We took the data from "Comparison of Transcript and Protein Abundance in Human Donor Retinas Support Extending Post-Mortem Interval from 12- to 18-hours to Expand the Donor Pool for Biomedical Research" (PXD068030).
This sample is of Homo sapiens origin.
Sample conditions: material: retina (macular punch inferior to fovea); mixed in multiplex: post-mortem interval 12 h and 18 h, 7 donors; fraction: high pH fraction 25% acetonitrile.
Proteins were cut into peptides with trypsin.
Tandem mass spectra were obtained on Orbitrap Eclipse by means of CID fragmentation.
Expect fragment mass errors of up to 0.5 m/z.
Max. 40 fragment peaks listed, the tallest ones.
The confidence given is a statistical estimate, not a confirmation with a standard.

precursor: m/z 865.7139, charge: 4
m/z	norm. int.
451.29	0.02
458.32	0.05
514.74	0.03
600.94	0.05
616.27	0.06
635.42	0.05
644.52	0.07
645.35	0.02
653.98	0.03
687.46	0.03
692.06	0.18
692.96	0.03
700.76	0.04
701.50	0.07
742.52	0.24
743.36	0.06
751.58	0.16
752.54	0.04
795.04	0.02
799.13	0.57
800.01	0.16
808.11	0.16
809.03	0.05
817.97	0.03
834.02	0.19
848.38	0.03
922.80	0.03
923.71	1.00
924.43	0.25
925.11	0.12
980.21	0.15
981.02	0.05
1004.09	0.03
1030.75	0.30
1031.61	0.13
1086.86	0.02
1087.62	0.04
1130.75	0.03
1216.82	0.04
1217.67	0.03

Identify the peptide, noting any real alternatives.
(tmtpro)-HSTGIDIGDSLTIPDEFTEDEK(tmtpro)K(tmtpro) - 99%

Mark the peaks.
451.29 (y1), 458.32 (b6^2+), 514.74 (b7^2+), 600.94 (b9^2+), 644.52 (b10^2+), 687.46 (b4), 692.06 (b11-18^2+), 742.52 (b12-18^2+), 751.58 (b12^2+), 799.13 (b13-18^2+), 808.11 (b13^2+), 923.71 (y10^2+), 925.11 (y19^3+), 980.21 (y11^2+), 1030.75 (y12^2+), 1130.75 (y14^2+), 1216.82 (y16^2+)

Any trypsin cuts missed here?
Yes, 1: after K22.

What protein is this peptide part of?
Mitochondrial adenyl nucleotide antiporter SLC25A24 (SLC25A24, Q6NUK1), residues 168 to 190.

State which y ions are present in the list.
y1, y10, y11, y12, y14, y16 and y19.